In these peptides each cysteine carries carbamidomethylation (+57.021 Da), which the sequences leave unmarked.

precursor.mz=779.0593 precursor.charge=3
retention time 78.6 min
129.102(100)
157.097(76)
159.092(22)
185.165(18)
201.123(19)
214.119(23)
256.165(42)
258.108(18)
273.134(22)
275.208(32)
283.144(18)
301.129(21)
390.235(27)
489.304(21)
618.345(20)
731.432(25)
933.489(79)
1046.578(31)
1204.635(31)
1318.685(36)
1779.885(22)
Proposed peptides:
- (carb)-LVNWSCTLNSAISDIEVDKK	secure, 99%
Modified residues: carbamylation on the N-terminus
Precursor error: +1.5 ppm
Bonds covered: 12 of 19
Species: Homo sapiens
Residues the ladder does not order: N3-W4, S5-L8, S10-A11, S13-D14
Peaks accounted for:
129.102(100) <a1>
157.097(76) <b1>
159.092(22) <immonium W>
185.165(18) <?>
201.123(19) <internal IS>
214.119(23) <internal VN>
256.165(42) <b2>
258.108(18) <?>
273.134(22) <internal NW-CO>
275.208(32) <y2>
283.144(18) <?>
301.129(21) <internal NW>
390.235(27) <y3>
489.304(21) <y4>
618.345(20) <y5>
731.432(25) <y6>
933.489(79) <y8>
1046.578(31) <y9>
1204.635(31) <y11>
1318.685(36) <y12>
1779.885(22) <y16>

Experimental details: The sample was taken from Homo sapiens. Enzymatic digestion was performed using trypsin. These are HCD spectra.